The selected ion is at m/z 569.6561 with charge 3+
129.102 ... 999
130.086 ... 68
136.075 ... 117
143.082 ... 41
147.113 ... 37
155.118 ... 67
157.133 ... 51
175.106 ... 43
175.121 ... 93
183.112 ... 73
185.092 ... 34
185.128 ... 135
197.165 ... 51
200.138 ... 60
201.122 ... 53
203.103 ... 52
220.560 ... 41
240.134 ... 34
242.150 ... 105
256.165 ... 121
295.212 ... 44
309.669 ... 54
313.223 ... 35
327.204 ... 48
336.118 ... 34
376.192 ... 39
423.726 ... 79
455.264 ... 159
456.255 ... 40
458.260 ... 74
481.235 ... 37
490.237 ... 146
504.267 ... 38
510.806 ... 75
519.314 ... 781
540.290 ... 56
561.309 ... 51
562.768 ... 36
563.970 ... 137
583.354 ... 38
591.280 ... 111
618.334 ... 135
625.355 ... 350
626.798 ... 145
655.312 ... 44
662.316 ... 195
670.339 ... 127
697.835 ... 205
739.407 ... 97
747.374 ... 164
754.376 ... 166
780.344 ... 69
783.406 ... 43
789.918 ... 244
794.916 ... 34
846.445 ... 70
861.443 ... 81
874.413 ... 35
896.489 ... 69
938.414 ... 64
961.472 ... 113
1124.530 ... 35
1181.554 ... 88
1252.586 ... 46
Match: KTLDPDPAIRRPAEK
Certainty: probable
Mods: none | Bond coverage: 4 of 14 | From protein: Exportin-2 (CSE1L, P55060) | Organism: Homo sapiens | Neutral mass: 1705.946 Da | Stretches of unproven order: K1-T2, L3-D4, P5-D6, P7-E14
Annotated peaks:
* 147.113 = y1
* 519.314 = y9 2+
* 625.355 = y11 2+
* 739.407 = y13 2+
* 458.260 = b4
* 670.339 = b6
* 129.102 = y1-H2O
* 130.086 = y1-NH3
Probable co-eluting peptide: KALAAAGYDVEKNNSR/3 at m/z 569.63, with b2 200.138, b3 313.223, y3 376.192, y4 490.237, b7 583.354, y5 618.334, y6 747.374, y7 846.445, b9 861.443, y8 961.472, y9 1124.530, y10 1181.554, y11 1252.586

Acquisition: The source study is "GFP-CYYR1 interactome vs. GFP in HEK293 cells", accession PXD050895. The material is from Homo sapiens. GFP-Trap pull-down from transfected HEK293 lysates, on-bead trypsin/LysC digestion, C18 StageTip desalting; nanoLC (50 cm C18, 91 min gradient) on Q Exactive HF-X, data-dependent top-20 HCD, label-free quantification. Sample conditions: strain: HEK293; material: cell lysate; extract: GFP-Trap affinity pull-down. Proteins were subjected to digestion with trypsin. Acquisition: HCD on Q Exactive HF-X.